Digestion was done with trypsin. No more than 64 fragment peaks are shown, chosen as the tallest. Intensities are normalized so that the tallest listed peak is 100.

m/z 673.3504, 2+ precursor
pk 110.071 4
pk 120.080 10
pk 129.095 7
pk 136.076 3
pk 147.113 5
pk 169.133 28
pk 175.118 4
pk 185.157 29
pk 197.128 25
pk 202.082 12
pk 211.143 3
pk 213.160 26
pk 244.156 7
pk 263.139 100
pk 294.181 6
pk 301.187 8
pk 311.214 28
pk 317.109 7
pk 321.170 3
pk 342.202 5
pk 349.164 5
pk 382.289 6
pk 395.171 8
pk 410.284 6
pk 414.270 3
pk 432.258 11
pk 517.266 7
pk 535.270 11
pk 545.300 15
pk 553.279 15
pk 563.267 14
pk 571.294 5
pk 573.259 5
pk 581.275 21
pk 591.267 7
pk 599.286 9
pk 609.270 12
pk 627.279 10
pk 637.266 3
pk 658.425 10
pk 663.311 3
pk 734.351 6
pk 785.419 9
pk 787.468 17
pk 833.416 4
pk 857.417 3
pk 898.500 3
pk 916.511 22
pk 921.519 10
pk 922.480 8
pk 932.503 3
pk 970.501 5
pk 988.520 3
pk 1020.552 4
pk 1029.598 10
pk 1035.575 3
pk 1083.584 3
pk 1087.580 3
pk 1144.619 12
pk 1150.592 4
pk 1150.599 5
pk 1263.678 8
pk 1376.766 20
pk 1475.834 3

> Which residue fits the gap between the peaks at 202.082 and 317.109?
The match is aspartate (D): gap 115.027, residue mass 115.027.

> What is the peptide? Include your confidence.
NSDLEELLGSIR (high)

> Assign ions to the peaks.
{"y1": 175.12, "b2": 202.08, "b3": 317.11, "y4": 432.26, "y6": 658.43, "y7": 787.47, "y8-H2O": 898.50, "y8": 916.51, "y9": 1029.60, "y10": 1144.62}

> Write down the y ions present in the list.
y1, y4, y6, y7, y8, y9 and y10.

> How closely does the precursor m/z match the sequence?
With a calculated m/z of 673.3515, the error comes to -1.7 ppm.